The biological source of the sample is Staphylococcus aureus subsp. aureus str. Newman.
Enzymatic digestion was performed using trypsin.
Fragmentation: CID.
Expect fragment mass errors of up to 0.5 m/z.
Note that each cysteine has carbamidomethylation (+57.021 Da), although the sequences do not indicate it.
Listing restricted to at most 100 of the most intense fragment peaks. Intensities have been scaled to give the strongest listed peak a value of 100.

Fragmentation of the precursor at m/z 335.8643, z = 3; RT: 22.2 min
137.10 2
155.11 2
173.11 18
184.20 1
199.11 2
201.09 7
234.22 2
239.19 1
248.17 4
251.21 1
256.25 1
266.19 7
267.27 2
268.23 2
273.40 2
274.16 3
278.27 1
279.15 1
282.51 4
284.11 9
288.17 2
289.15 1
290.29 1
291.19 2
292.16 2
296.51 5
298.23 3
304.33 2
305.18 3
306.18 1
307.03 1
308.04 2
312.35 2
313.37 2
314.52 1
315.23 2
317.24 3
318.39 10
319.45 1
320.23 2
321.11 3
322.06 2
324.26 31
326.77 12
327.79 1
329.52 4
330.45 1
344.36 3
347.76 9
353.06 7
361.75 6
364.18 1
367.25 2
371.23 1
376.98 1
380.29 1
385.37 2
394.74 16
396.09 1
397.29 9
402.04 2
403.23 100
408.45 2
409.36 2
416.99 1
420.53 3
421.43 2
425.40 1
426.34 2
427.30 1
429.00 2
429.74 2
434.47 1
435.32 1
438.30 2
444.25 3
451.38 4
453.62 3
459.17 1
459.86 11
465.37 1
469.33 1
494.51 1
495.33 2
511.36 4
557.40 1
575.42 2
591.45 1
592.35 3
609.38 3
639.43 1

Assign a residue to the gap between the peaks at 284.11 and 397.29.
The match is leucine or isoleucine (L/I): gap 113.18, residue mass 113.08.

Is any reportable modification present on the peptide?
Yes, namely a heavy SILAC label on R3 and a heavy SILAC label on K8.

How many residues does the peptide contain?
It has 8 residues.

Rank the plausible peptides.
1. SLR[+10.0083]QNLEK[+8.0142] - very high, 99%

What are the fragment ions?
155.11,y1
173.11,a2
201.09,b2
266.19,y2-H2O
284.11,y2
305.18,b5++
320.23,y5++
361.75,b6++
397.29,y3
403.23,y6++
426.34,b7++
459.86,y7++
511.36,y4
609.38,b5

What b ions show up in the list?
b2, b5, b6 and b7.

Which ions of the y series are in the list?
y1, y2, y3, y4, y5, y6 and y7.

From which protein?
Amidophosphoribosyltransferase (purF, P65831), residues 120 to 127.

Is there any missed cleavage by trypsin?
None were missed.